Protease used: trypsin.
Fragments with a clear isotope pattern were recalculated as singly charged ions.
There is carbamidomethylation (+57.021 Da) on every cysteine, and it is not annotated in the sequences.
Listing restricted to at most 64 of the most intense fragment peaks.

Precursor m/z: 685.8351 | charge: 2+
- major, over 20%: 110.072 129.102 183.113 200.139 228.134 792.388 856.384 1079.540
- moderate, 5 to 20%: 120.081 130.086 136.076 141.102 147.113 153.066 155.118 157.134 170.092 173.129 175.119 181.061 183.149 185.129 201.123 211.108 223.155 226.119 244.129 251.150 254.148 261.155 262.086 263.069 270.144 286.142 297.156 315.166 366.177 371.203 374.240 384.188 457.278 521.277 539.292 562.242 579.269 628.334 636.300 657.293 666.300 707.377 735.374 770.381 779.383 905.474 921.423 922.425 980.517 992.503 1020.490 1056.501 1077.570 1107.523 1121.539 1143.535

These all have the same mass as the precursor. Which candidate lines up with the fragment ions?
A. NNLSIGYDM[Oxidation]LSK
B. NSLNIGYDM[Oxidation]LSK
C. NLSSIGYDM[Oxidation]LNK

Final answer: C, NLSSIGYDM[Oxidation]LNK.

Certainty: 99%
Assignments: {"129.102": "y1-H2O", "130.086": "y1-NH3", "136.076": "Imm-Y", "147.113": "y1", "200.139": "a2", "211.108": "b2-NH3", "228.134": "b2", "244.129": "y2-NH3", "261.155": "y2", "297.156": "b3-H2O", "315.166": "b3", "374.240": "y3", "384.188": "b4-H2O", "457.278": "y4-CH4SO", "521.277": "y4", "636.300": "y5", "707.377": "a7", "735.374": "b7", "792.388": "y7-CH4SO", "856.384": "y7", "905.474": "y8-CH4SO", "992.503": "y9-CH4SO", "1056.501": "y9", "1079.540": "y10-CH4SO", "1143.535": "y10"}